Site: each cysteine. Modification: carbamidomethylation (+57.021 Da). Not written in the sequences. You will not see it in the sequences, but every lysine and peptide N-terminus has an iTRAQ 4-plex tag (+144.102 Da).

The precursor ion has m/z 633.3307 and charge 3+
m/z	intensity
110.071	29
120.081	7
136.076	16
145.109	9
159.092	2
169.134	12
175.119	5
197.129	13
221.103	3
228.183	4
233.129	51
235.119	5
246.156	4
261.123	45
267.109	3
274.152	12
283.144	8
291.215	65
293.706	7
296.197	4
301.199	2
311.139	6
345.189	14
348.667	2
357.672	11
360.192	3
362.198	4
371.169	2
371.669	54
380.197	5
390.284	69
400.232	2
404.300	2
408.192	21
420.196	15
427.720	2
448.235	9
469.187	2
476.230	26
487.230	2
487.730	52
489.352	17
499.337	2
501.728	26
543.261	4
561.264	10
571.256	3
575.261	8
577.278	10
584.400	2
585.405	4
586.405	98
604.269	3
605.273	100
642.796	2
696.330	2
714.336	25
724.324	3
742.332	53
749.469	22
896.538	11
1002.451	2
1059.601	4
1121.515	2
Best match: EAMEHPYFYPVVK
Assignment confidence: 99%
PTMs: only the fixed ones
Elemental formula: C85[13C]6H132N18[15N]2O22S
Calculated monoisotopic mass: 1896.9688 Da
Error: +0.8 ppm
Intensity explained: 87%
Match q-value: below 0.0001
Neutral mass: 1896.970 Da
Matched peaks: 291.215 = y1 +K; 390.284 = y2 +V; 489.352 = y3 +V; 586.405 = y4 +P; 293.706 = y4(2+); 749.469 = y5 +Y; 896.538 = y6 +F; 1059.601 = y7 +Y; 274.152 = b1 +E; 345.189 = b2 +A; 476.230 = b3 +M; 605.273 = b4 +E; 742.332 = b5 +H; 371.669 = b5(2+); 420.196 = b6(2+) +P; 1002.451 = b7 +Y; 501.728 = b7(2+); 575.261 = b8(2+) +F; 724.324 = b5-H2O; 246.156 = a1; 448.235 = a3; 577.278 = a4; 714.336 = a5; 169.134 = internal PV-CO; 197.129 = internal PV; 233.129 = internal PY-CO; 235.119 = internal HP; 261.123 = internal PY; 267.109 = internal EH; 283.144 = internal YF-CO; 296.197 = internal PVV; 311.139 = internal YF; 360.192 = internal YPV; 408.192 = internal PYF; 469.187 = internal AMEH; 571.256 = internal PYFY; 110.071 = Imm-H; 120.081 = Imm-F; 136.076 = Imm-Y; 145.109 = intact tag

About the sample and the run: The sample was obtained from Mus musculus. Sample details: material: sperm; itraq mix: Cmtm4 knockout and wild type. Digestion of the proteins employed trypsin. What were the spectra measured on? Q Exactive.